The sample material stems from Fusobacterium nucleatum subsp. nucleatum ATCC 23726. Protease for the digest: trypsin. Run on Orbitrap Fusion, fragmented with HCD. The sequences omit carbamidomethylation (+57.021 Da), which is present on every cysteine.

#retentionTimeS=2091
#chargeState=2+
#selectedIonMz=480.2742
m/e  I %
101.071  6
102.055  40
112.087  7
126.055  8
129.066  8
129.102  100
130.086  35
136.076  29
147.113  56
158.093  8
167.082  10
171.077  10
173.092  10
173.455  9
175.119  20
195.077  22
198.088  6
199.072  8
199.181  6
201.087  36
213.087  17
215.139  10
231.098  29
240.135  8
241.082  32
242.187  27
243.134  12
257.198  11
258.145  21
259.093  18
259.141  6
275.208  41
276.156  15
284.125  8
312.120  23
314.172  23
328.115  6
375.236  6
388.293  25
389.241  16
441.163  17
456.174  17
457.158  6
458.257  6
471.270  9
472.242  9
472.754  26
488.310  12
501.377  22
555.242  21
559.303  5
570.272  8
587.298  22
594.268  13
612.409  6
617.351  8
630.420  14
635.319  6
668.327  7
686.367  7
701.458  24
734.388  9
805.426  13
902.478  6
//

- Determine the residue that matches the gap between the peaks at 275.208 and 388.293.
  The residue mass of leucine or isoleucine (L/I) is 113.084, which matches the gap of 113.085.

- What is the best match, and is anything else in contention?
  EEAEILKK
Assignment confidence: 99%

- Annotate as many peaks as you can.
  y_1 147.11 | y_2 275.21 | y_3 388.29 | y_4 501.38 | y_5 630.42 | y_6 701.46 | b_2 259.09 | y_1-H2O 129.10 | y_1-NH3 130.09 | y_2-H2O 257.20 | y_5-H2O 612.41 | b_2-H2O 241.08 | b_3-H2O 312.12 | b_4-H2O 441.16 | a_1 102.06 | a_2 231.10 | precursor-H2O++ 471.27 | internal AEI 314.17
Likely co-fragmented peptide: RAVMEVTR [z=2] - y_1 175.12 | y_3 375.24 | b_4 458.26 | b_5 587.30 | y_5 635.32 | b_6 686.37 | y_6 734.39 | y_7 805.43